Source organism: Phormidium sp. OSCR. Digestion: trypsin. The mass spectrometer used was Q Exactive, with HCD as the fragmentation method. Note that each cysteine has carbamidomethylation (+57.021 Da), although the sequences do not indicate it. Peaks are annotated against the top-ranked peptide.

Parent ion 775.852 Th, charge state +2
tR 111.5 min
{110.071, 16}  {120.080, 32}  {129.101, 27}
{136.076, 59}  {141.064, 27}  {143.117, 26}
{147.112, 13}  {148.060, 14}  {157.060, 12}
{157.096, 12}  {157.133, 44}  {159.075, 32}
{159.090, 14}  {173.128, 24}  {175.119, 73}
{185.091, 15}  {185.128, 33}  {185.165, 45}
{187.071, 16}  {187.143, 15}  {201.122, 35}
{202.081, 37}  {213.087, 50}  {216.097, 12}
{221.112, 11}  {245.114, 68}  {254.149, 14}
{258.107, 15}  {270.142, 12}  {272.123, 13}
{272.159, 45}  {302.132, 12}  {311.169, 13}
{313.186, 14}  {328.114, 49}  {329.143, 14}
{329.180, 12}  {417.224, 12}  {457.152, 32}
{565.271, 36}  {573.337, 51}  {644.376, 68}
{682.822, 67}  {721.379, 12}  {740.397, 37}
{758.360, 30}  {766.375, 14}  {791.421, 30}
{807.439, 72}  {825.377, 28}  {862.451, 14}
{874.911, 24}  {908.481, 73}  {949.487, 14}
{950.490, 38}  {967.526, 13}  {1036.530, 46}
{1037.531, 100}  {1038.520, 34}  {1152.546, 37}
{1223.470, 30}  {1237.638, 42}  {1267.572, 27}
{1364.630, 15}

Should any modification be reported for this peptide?
Modifications to report: none.

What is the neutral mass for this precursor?
First m/z − 1.00728, then × 2: 1549.689 Da.

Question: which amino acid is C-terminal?
R, that is, arginine.

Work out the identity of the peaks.
- y1 +R, 175.119
- y5, 573.337
- y6 +A, 644.376
- y7 +Y, 807.439
- y8 +T, 908.481
- y9 +E, 1037.531
- y10 +D, 1152.546
- y11 +D, 1267.572
- y12 +P, 1364.630
- y12 2+, 682.822
- b2 +GE, 187.071
- a2, 159.075
- int(PDD), 328.114
- imm(Y), 136.076

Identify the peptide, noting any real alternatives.
GEPDDETYAGLVER (0.99)

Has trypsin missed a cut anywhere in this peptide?
Missed sites: 0.

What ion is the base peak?
For m/z 1037.531, the assignment is y9: the last 9 residues (ETYAGLVER), charge 1+.